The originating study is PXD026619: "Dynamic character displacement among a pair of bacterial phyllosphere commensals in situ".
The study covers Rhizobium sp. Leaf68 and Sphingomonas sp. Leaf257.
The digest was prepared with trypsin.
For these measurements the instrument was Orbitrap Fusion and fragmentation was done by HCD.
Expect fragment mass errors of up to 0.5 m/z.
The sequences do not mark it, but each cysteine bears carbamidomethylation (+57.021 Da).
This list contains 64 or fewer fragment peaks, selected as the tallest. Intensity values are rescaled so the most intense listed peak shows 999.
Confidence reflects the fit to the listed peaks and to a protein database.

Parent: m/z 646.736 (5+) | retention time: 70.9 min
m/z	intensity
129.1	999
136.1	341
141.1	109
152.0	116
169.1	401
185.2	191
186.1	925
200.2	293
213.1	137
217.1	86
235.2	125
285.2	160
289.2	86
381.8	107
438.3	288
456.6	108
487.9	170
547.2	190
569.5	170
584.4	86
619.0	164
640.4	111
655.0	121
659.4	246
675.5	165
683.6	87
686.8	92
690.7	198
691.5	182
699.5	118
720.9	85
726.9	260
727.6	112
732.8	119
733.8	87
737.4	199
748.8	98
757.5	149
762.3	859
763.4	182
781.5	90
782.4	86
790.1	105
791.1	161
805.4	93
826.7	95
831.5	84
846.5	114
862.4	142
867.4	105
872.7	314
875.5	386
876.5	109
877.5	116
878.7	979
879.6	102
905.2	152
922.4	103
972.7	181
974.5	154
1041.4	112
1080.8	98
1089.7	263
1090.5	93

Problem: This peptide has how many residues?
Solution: Number of residues: 30.

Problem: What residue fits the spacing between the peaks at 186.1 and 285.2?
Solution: Measured gap 99.1 versus residue mass 99.1: a match to valine (V).

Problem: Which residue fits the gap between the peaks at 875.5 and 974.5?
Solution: The residue matching the gap of 99.0 is valine (V), residue mass 99.1.

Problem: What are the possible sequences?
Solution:
#1 GQVLAKPGSITPHTDFQSEVYVLSKEEGGR: confident, 99%

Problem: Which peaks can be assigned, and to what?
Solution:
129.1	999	n/a
136.1	341	immonium Y
141.1	109	n/a
152.0	116	n/a
169.1	401	b2-NH3
185.2	191	n/a
186.1	925	b2
200.2	293	n/a
213.1	137	n/a
217.1	86	n/a
235.2	125	n/a
285.2	160	b3
289.2	86	y3
381.8	107	y7++
438.3	288	y8++
456.6	108	n/a
487.9	170	y9++
547.2	190	y5
569.5	170	y10++ or a6
584.4	86	n/a
619.0	164	y11++
640.4	111	n/a
655.0	121	n/a
659.4	246	n/a
675.5	165	y6
683.6	87	y12++
686.8	92	n/a
690.7	198	n/a
691.5	182	n/a
699.5	118	n/a
720.9	85	n/a
726.9	260	y19+++ or y13++
727.6	112	n/a
732.8	119	n/a
733.8	87	n/a
737.4	199	n/a
748.8	98	n/a
757.5	149	n/a
762.3	859	y7
763.4	182	y7 M+1
781.5	90	n/a
782.4	86	n/a
790.1	105	n/a
791.1	161	y14++
805.4	93	n/a
826.7	95	n/a
831.5	84	n/a
846.5	114	n/a
862.4	142	n/a
867.4	105	n/a
872.7	314	n/a
875.5	386	y8
876.5	109	y8 M+1
877.5	116	n/a
878.7	979	y24+++
879.6	102	n/a
905.2	152	n/a
922.4	103	y16++
972.7	181	y17++
974.5	154	y9
1041.4	112	y18++
1080.8	98	n/a
1089.7	263	y19++
1090.5	93	n/a